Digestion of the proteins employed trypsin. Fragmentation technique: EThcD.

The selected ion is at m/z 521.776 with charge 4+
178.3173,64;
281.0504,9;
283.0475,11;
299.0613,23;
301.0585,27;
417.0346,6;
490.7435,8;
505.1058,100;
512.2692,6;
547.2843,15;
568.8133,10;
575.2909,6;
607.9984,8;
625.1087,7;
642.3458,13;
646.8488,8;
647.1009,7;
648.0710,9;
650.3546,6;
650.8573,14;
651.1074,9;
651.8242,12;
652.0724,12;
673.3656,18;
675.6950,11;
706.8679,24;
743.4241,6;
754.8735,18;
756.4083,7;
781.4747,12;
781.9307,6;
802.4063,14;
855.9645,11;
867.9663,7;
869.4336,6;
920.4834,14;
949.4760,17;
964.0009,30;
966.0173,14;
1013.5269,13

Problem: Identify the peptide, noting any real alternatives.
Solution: FDAKPPEFLLTHPVTESR 99%

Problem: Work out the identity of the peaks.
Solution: 512.2692 (z9^2), 568.8133 (z10^2), 575.2909 (z5), 607.9984 (y16^3), 642.3458 (z11^2), 650.3546 (y11^2), 673.3656 (c6), 706.8679 (z12^2), 802.4063 (c7), 855.9645 (c15^2), 867.9663 (z15^2), 920.4834 (c16^2), 949.4760 (c8), 964.0009 (c17^2)

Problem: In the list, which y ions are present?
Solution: y11 and y16.

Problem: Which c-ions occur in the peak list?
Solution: c6, c7, c8, c15, c16 and c17.

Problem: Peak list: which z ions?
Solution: z5, z9, z10, z11, z12 and z15.

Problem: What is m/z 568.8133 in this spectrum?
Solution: m/z 568.8133 is labelled z10^2, which refers to the last 10 residues (LLTHPVTESR), charge 2+.